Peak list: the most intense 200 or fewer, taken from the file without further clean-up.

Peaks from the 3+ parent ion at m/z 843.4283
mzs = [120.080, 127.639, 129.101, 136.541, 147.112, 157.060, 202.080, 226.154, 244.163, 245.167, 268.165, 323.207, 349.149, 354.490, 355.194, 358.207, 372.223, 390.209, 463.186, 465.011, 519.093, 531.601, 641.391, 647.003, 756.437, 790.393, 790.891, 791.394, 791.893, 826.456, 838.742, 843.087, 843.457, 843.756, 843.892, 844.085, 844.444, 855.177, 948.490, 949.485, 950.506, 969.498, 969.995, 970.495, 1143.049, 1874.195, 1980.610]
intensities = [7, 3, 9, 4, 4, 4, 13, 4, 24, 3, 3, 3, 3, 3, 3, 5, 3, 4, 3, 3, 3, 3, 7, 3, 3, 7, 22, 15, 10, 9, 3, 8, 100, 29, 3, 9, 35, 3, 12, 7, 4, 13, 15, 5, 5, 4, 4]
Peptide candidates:
- SNFNKPLFPPKEDEEN(deam)GLVQPK, fair
Measured neutral mass: 2527.263 Da
Assigned peaks: immonium F = 120.080 | y1-H2O = 129.101 | y1 = 147.112 | b2 = 202.080 | y2-H2O = 226.154 | y2 = 244.163 | y2 13C = 245.167 | internal-PPK = 323.207 | b3 = 349.149 | y3-NH3 = 355.194 | y3 = 372.223 | internal-FNK = 390.209 | b4 = 463.186 | y6 = 641.391 | y7 = 756.437 | y14^2 = 790.891 | y14^2 13C = 791.394 | y14^2 13C2 = 791.893 | b8 = 948.490 | b8 13C = 949.485 | y17^2 = 969.498 | y17^2 13C = 969.995 | y17^2 13C2 = 970.495 | b20^2 = 1143.049

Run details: enzyme=trypsin. Recorded with HCD fragmentation (instrument: Orbitrap Exploris 480).